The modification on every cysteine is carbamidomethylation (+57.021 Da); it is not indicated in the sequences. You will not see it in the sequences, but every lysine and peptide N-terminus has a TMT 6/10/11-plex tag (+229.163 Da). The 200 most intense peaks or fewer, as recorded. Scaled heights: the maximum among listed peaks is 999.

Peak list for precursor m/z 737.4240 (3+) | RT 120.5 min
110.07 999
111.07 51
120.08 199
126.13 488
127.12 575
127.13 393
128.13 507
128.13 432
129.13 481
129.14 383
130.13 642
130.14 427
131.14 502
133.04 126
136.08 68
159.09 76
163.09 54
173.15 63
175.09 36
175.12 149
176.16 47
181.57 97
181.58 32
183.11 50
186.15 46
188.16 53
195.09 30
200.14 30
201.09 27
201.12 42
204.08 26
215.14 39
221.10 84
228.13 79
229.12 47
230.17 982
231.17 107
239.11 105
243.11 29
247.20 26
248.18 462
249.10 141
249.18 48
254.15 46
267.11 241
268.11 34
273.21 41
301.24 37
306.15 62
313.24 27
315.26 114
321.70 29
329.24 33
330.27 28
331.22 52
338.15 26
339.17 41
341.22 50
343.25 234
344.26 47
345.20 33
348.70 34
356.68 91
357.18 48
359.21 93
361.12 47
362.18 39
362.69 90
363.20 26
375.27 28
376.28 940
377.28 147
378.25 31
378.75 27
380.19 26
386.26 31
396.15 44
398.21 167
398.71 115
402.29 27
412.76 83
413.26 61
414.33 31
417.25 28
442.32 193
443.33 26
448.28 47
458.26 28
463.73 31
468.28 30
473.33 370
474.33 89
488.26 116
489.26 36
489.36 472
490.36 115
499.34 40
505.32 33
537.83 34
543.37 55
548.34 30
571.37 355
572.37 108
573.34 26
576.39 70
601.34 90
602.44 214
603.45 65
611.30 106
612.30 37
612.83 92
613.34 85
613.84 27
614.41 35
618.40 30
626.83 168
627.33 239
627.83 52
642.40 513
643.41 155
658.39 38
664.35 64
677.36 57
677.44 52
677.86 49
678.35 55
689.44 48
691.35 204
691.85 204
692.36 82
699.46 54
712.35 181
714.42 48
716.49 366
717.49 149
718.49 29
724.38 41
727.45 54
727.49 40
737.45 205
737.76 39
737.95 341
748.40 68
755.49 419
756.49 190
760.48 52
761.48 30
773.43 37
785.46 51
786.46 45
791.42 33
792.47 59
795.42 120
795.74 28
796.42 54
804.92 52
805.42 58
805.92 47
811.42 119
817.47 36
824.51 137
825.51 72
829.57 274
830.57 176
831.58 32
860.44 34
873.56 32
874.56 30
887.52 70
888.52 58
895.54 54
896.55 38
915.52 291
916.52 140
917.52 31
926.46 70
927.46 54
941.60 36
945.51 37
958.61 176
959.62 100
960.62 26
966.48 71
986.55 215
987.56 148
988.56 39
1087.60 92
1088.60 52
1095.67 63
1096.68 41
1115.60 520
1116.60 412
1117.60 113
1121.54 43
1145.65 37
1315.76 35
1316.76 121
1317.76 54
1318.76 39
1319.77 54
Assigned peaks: y1 +K (376.28), y2 +I (489.36), y3 +L (602.44), y4 +N (716.49), y5 +I (829.57), y6 +Q[Deamidated] (958.61), y7 +H (1095.67), y7²⁺ (548.34), b1 +L (343.25), b2 +V (442.32), b3 +E (571.37), b4 +A (642.40), b5 +L (755.49), b6 +C (915.52), b7 +A (986.55), b8 +E (1115.60), b9²⁺ +H (626.83), b10²⁺ +Q[Deamidated] (691.35), b12²⁺ +IN (804.92), y4-NH3 (699.46), a1 (315.26), a2 (414.33), a3 (543.37), a4 (614.41), a5 (727.49), a6 (887.52), a8 (1087.60), internal IN-CO (200.14), internal EA (201.09), internal VE-CO (201.12), internal IN (228.13), internal VE (229.12), internal EH-CO (239.11), internal EH-H2O (249.10), internal EH (267.11), internal AEH (338.15), internal INL (341.22), internal Q[Deamidated]IN (357.18), internal CAE (361.12), internal HQ[Deamidated]I (380.19), internal EHQ[Deamidated] (396.15), immonium H (110.07), immonium C(cam) (133.04), intact tag (230.17), reporter (126.13), reporter (127.12), reporter (127.13), reporter (128.13), reporter (128.13), reporter (129.13), reporter (129.14), reporter (130.13), reporter (130.14), reporter (131.14), immonium H isotope (111.07), intact tag isotope (231.17), internal EH isotope (268.11), b1 isotope (344.26), y1 isotope (377.28), b2 isotope (443.33), y2 isotope (490.36), b3 isotope (572.37), y3 isotope (603.45), b9²⁺ isotope (627.33), b9²⁺ 2nd isotope (627.83), b4 isotope (643.41), b10²⁺ isotope (691.85), b10²⁺ 2nd isotope (692.36), y4 isotope (717.49), y4 2nd isotope (718.49), b5 isotope (756.49), b12²⁺ isotope (805.42), b12²⁺ 2nd isotope (805.92), y5 isotope (830.57), y5 2nd isotope (831.58), a6 isotope (888.52), b6 isotope (916.52), b6 2nd isotope (917.52), y6 isotope (959.62), y6 2nd isotope (960.62), b7 isotope (987.56), b7 2nd isotope (988.56), a8 isotope (1088.60), y7 isotope (1096.68), b8 isotope (1116.60), b8 2nd isotope (1117.60)
Proposed peptide: LVEALCAEHQ[Deamidated]INLIK - 99%
Modified residues: deamidation on Q10 | Chemical formula: C93[13C]8H170N22[15N]2O28S | Error: -2.0 ppm | Cleavages seen: 14 of 14 | Source protein: Small ribosomal subunit protein eS12 (Rps12, P63323) | Location: 64-78 | Neutral mass: 2209.250 Da | Stretches of unproven order: none

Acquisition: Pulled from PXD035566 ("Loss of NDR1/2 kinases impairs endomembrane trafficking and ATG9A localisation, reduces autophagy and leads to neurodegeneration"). Organism: Mus musculus. Conditions of this sample: strain: C57BL/6J background; material: hippocampus; time: postnatal day 20; extract: total proteome (phospho-enrichment flow-through), high-pH reversed-phase fraction; tmt mix: 5 control and 5 Ndr1/2 double knockout hippocampi; fraction: high-pH fraction 4. The proteins had been digested by trypsin. Measured on Orbitrap Eclipse (HCD).